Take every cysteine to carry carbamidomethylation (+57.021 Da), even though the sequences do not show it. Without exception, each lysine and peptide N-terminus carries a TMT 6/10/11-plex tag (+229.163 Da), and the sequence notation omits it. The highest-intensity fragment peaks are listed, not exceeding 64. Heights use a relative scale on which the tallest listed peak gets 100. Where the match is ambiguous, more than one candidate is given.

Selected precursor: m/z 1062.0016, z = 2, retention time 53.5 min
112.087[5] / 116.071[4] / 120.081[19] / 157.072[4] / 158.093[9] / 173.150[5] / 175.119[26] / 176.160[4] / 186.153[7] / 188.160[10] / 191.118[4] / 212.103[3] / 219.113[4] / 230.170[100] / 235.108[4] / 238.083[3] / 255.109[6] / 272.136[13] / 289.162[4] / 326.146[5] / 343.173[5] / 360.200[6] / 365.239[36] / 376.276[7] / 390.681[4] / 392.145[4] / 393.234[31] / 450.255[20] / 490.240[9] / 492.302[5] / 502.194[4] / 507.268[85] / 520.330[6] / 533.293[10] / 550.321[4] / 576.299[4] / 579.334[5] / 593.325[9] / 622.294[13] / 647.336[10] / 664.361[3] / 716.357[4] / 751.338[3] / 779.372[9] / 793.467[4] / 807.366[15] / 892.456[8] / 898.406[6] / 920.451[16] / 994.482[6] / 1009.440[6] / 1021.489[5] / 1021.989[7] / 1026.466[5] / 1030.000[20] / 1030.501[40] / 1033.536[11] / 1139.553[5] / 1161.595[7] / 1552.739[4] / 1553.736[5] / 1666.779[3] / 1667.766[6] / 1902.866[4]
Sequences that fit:
#1 YGM[Oxidation]NCLIQFEDFANR, probability 0.99
Monoisotopic mass: 2121.9815 Da | Mass error: +3.4 ppm | Share of listed intensity explained: 77% | Backbone bonds with an ion: 11 of 14 | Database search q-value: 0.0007 | From protein: NADP-dependent malic enzyme (Me1, P06801) | Location: 236-250 | Taxon: Mus musculus | Neutral mass: 2121.989 Da | Order taken from the database: M3-L6
Fragment matches:
112.087[5] [immonium R-NH3] / 116.071[4] [?] / 120.081[19] [immonium F] / 157.072[4] [?] / 158.093[9] [y1-NH3] / 173.150[5] [?] / 175.119[26] [y1] / 176.160[4] [?] / 186.153[7] [?] / 188.160[10] [?] / 191.118[4] [int(FA-CO)] / 212.103[3] [?] / 219.113[4] [int(FA)] / 230.170[100] [tag ion] / 235.108[4] [?] / 238.083[3] [?] / 255.109[6] [?] / 272.136[13] [y2-NH3] / 289.162[4] [y2] / 326.146[5] [?] / 343.173[5] [y3-NH3] / 360.200[6] [y3] / 365.239[36] [a1] / 376.276[7] [?] / 390.681[4] [?] / 392.145[4] [int(FED)] / 393.234[31] [b1] / 450.255[20] [b2] / 490.240[9] [y4-NH3] / 492.302[5] [?] / 502.194[4] [?] / 507.268[85] [y4] / 520.330[6] [?] / 533.293[10] [b3-CH4SO] / 550.321[4] [?] / 576.299[4] [?] / 579.334[5] [?] / 593.325[9] [?] / 622.294[13] [y5] / 647.336[10] [b4-CH4SO] / 664.361[3] [?] / 716.357[4] [?] / 751.338[3] [y6] / 779.372[9] [?] / 793.467[4] [?] / 807.366[15] [b5-CH4SO] / 892.456[8] [?] / 898.406[6] [y7] / 920.451[16] [b6-CH4SO] / 994.482[6] [?] / 1009.440[6] [y8-NH3] / 1021.489[5] [?] / 1021.989[7] [?] / 1026.466[5] [y8] / 1030.000[20] [p-CH4SO^2+] / 1030.501[40] [p-CH4SO^2+ 13C] / 1033.536[11] [b7-CH4SO] / 1139.553[5] [y9] / 1161.595[7] [b8-CH4SO] / 1552.739[4] [b11-CH4SO] / 1553.736[5] [b11-CH4SO 13C] / 1666.779[3] [?] / 1667.766[6] [?] / 1902.866[4] [?]

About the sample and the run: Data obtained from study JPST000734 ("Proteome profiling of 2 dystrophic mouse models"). Sample from Mus musculus. The sample: strain: C57BL/6 background; material: tibialis anterior muscle; health: mixed: healthy and Duchenne muscular dystrophy models; multiplexed genotypes: wild type, mdx, mdx52 (3 mice each); fraction: IEF fraction 42. Digestion was done with trypsin. Spectra were recorded on Q Exactive using HCD fragmentation.